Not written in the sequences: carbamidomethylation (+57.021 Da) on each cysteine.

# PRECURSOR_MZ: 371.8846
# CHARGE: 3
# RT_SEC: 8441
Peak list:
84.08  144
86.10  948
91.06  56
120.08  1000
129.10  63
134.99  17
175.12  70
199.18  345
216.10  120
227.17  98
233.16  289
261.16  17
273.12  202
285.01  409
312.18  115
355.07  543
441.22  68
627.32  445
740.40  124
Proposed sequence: FLLLSVEHR
Probability correct: 99%
Mods: none; Intensity explained: 69%; Species: Pseudomonas putida; Precursor neutral mass: 1112.632 Da; Order taken from the database: F1-L2, S5-V6
Matched peaks: imm(F) (120.08); imm(L/I) (86.10); y5 (627.32); LL-CO internal (199.18); a2 (233.16); y6 (740.40); y2 (312.18); LL internal (227.17); y1 (175.12); y3 (441.22); b2 (261.16)

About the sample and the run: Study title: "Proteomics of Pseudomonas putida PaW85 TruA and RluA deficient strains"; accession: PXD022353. The biological source of the sample is Pseudomonas putida KT2440. Experimental condition: strain: PaW85 (KT2440 isogenic); material: whole cells; genotype: truA deletion; medium: M9 glucose + casamino acids; time: mid-log phase. The sample was digested using trypsin. MS/MS acquired on LTQ Orbitrap XL.